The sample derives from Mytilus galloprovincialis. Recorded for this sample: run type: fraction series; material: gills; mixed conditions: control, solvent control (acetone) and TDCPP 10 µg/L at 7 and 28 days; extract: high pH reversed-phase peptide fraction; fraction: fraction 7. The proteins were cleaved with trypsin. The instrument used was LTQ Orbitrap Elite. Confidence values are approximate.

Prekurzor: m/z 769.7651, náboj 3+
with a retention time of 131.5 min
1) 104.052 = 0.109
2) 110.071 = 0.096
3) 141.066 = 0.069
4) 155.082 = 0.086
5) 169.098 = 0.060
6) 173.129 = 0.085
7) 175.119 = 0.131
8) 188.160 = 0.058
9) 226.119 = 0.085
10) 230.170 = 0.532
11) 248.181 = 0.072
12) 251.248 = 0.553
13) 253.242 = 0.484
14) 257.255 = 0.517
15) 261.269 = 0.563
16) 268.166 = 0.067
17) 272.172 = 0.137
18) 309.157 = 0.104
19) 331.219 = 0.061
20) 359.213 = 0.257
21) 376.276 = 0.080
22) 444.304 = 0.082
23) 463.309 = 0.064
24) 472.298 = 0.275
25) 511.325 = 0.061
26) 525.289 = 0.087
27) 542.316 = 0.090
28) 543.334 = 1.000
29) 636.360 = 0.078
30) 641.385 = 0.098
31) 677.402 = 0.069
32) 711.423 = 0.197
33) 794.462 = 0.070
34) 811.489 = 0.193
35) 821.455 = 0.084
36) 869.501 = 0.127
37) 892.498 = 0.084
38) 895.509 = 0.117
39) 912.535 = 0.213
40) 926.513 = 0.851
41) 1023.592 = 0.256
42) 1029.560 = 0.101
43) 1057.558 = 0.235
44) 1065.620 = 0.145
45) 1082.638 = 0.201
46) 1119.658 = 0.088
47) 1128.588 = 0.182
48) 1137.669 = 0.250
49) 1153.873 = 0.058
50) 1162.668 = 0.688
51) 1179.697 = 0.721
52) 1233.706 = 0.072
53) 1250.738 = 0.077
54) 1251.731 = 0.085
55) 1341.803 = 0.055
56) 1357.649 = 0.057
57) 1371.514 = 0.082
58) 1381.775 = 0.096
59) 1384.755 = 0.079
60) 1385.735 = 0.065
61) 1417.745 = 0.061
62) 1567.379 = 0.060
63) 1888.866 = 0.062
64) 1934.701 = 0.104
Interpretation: (tmt)-EIAPAGTGMAPGLTGLVGGRPR [secure, 99%]
Modifications: a TMT 6/10/11-plex tag on the N-terminus; Monoisotopic mass: 2306.2732 Da; Bonds covered: 15 of 21; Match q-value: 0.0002; Precursor neutral mass: 2306.273 Da; Order not shown by the fragments: P4-A5, G6-T7, G12-L13, G15-L16, G18-R20
Explained peaks: 104.052 M immonium; 155.082 int(PG); 169.098 int(AP); 175.119 y1; 226.119 int(PAG); 230.170 tag ion; 268.166 int(PGL); 272.172 y2; 331.219 a1; 359.213 b1; 444.304 a2; 472.298 b2; 525.289 y5-NH3; 542.316 y5; 543.334 b3; 641.385 y6; 711.423 b5; 794.462 y8-NH3; 811.489 y8; 869.501 b7; 895.509 y9-NH3; 912.535 y9; 926.513 b8; 1029.560 a9; 1057.558 b9; 1065.620 y11-NH3; 1082.638 y11; 1128.588 b10; 1162.668 y12-NH3; 1179.697 y12; 1233.706 y13-NH3; 1250.738 y13; 1251.731 y13 M+1; 1381.775 y14